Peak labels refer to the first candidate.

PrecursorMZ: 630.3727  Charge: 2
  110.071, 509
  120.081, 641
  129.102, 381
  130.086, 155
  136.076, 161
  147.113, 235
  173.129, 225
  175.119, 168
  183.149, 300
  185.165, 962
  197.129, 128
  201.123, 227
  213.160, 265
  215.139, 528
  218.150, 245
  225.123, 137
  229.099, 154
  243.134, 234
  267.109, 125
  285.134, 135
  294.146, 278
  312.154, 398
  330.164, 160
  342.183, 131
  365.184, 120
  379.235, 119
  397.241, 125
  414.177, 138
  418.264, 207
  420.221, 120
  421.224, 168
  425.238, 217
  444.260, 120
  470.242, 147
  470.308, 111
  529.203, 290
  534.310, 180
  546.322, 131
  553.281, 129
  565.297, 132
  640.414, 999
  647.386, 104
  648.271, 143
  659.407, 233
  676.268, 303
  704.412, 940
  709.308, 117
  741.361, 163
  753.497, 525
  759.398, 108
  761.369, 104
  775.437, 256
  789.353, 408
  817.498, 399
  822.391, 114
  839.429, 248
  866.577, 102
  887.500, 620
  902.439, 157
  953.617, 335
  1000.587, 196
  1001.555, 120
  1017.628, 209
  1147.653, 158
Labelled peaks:
175.119: y1
421.224: y3
534.310: y4
647.386: y5
704.412: y6
817.498: y7
1017.628: y9
243.134: b2
330.164: b3
470.308: y4-CH4SO
640.414: y6-CH4SO
753.497: y7-CH4SO
866.577: y8-CH4SO
953.617: y9-CH4SO
1000.587: y9-NH3
225.123: b2-H2O
312.154: b3-H2O
425.238: b4-H2O
215.139: a2
Ranking:
#1 ELSLLGLLVM[Oxidation]R, 0.99
Calculated monoisotopic mass: 1258.7319 Da
Mass error: -0.8 ppm
Backbone bonds with an ion: 8 of 10
Protein match: Polyamine-transporting ATPase 13A2 (Atp13a2, Q9CTG6)
Residues: 708-718
Organism: Mus musculus
Measured neutral mass: 1258.731 Da
Order not fixed by the main ion series: E1-L2, V9-M10
Likely interfering peptide: VLDFEHFLPMLQTVAK/3 at m/z 630.01, with y1 147.113, b2 213.160, y2 218.150, y4 418.264, y5 546.322, y6 659.407, b6 741.361, y8 887.500, y10 1147.653

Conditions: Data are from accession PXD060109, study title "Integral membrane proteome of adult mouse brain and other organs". Source organism: Mus musculus. Recorded for this sample: genotype: wild type; material: spleen; extract: integral membrane fraction (carbonate-extracted); time: adult. The sample was digested using trypsin.